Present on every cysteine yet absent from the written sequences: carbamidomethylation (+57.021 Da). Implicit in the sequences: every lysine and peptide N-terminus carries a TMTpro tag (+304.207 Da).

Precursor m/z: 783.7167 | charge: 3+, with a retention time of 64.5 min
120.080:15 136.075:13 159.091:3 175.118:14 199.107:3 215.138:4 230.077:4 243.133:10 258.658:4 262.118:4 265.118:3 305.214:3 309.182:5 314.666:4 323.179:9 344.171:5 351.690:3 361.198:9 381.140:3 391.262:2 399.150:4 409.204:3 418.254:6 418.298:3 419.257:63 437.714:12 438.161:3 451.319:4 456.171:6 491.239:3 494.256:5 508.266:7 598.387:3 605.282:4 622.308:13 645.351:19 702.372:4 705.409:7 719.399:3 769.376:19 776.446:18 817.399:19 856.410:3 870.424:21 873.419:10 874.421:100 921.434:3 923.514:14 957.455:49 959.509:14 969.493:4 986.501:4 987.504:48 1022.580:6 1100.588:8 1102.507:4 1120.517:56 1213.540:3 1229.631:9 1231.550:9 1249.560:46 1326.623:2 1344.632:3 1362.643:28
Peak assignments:
mz,ion
175.118,y1 +R
361.198,y2 +W
508.266,y3 +F
622.308,y4 +N
769.376,y5 +F
870.424,y6 +T
957.455,y7 +S
1120.517,y8 +Y
1249.560,y9 +E
1362.643,y10 +L
419.257,b1 +N
645.351,b3 +PE
702.372,b4 +G
817.399,b5 +D
874.421,b6 +G
987.504,b7 +L
1100.588,b8 +L
1229.631,b9 +E
344.171,y2-NH3
491.239,y3-NH3
605.282,y4-NH3
1102.507,y8-H2O
1231.550,y9-H2O
1344.632,y10-H2O
856.410,b6-H2O
969.493,b7-H2O
391.262,a1
959.509,a7
215.138,LE-CO internal
230.077,GDG internal
243.133,LE internal
262.118,FN internal
399.150,PEGD internal
456.171,PEGDG internal
120.080,Imm-F
136.075,Imm-Y
159.091,Imm-W
305.214,intact tag
Interpretation: NPEGDGLLEYSTFNFWR, 0.99
Modifications: only the fixed ones
Formula: C102[13C]7H154N24[15N]2O32
Precursor mass error: -4.9 ppm
Matched intensity: 82%
Bonds covered: 15 of 16
Source protein: Protein AF1q (MLLT11, Q13015)
Species: Homo sapiens

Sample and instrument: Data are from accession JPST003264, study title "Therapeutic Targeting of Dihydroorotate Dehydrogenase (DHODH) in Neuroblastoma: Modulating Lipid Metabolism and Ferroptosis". Sample source (organism): Homo sapiens. Recorded for this sample: strain: SK-N-BE(2)C; material: cells; medium: DMEM with 10% fetal bovine serum; mixed conditions: Regorafenib vs DMSO vehicle, DHODH shRNA knockdown vs LacZ control; fraction: fraction 7. Proteolysis: trypsin. Spectra were recorded on Orbitrap Fusion Lumos using HCD fragmentation.